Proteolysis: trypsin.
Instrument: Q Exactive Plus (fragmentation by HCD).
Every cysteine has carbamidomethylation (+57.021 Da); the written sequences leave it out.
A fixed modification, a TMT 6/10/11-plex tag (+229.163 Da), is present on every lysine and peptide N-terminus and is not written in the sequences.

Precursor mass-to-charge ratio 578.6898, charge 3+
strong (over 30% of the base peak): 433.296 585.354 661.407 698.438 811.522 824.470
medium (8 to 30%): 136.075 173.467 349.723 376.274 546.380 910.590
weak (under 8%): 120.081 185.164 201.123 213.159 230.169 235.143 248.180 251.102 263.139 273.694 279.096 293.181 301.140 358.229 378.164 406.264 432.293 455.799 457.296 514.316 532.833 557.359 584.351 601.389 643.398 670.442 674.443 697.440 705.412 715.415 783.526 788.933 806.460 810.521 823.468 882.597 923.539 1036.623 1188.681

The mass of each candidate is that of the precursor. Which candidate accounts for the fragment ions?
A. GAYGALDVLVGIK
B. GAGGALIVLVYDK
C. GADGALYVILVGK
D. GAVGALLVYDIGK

GAVGALLVYDIGK, labeled D. How many b and y ions does each candidate match? 5 for A, 2 for B, 3 for C and 16 for D.

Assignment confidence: almost certain
Peak labels: b6 = 698.44, y2 = 433.30, b7 = 811.52, b5 = 585.35, y5 = 824.47, y4 = 661.41, y3 = 546.38, y1 = 376.27, b8 = 910.59, Imm-Y = 136.08, y6 = 923.54, cleaved tag = 230.17, b10 = 1188.68, b4 = 514.32, int YD = 279.10, a6 = 670.44, int VYD = 378.16, b3 = 457.30, int VY-CO = 235.14, y5-H2O = 806.46, a5 = 557.36, a7 = 783.53, int YD-CO = 251.10, b2 = 358.23, int VY = 263.14, y3^2 = 273.69, y4-H2O = 643.40, int LV = 213.16, y7 = 1036.62, a8 = 882.60, int LV-CO = 185.16